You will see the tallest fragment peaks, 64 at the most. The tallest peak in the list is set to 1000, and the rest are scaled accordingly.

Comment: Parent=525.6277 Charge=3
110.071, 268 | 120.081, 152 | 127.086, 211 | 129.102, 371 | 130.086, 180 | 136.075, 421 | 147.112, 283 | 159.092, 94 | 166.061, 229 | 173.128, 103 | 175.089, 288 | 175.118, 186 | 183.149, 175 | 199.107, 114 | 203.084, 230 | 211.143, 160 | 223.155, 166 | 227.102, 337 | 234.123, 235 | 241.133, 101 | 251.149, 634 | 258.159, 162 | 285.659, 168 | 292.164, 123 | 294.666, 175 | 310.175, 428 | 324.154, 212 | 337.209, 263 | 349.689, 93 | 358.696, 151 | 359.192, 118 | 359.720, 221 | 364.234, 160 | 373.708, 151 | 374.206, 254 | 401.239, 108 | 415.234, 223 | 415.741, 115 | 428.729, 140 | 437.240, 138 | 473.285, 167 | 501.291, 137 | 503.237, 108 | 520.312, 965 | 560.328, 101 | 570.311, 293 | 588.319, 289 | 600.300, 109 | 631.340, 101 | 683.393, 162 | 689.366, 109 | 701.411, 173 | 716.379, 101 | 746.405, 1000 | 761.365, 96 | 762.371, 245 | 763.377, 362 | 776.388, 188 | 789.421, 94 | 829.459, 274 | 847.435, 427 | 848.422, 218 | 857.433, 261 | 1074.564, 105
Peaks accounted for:
- 147.11: y1+
- 310.18: y2+
- 520.31: y4+
- 746.41: y6+
- 373.71: y6++
- 1074.56: y9+
- 251.15: b2+
- 364.23: b3+
- 501.29: b4+
- 588.32: b5+
- 294.67: b5++
- 701.41: b6+
- 829.46: b7+
- 415.23: b7++
- 129.10: y1-H2O+
- 130.09: y1-NH3+
- 292.16: y2-H2O+
- 631.34: y5-H2O+
- 857.43: y7-NH3+
- 428.73: y7-H2O++
- 570.31: b5-H2O+
- 285.66: b5-H2O++
- 683.39: b6-H2O+
- 223.16: a2+
- 560.33: a5+
- 183.15: int(PI-CO)
- 199.11: int(PE-CO)
- 211.14: int(PI)
- 227.10: int(PE)
- 324.15: int(PEP)
- 374.21: int(PIY)
- 437.24: int(PEPI)
- 600.30: int(PEPIY)
- 110.07: imm(H)
- 136.08: imm(Y)
First choice: IHLHSLQPEPIYK 99%
Elemental formula: C74H115N19O19
Theoretical neutral mass: 1573.8617 Da
Explained intensity: 64%
Bonds covered: 9 of 12
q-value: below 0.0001
From protein: Sugar deacetylase (BATR1942_06155, A0ABN3Z9A5)
Location: 112-124
Protein's organism: Bacillus atrophaeus
Observed mass: 1573.861 Da
Residues whose order the peaks leave open: I1-H2, P8-E9, P10-I11

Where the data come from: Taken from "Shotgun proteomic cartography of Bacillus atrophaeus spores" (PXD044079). The material is from Bacillus atrophaeus ATCC 9372. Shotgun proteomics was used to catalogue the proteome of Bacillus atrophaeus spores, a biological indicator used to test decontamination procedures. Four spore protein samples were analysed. Sample details: strain: ATCC 9372; material: spores; extract: SDS-PAGE single band, trypsin digest. Cleaved with trypsin. The mass spectrometer used for acquisition was Q Exactive HF.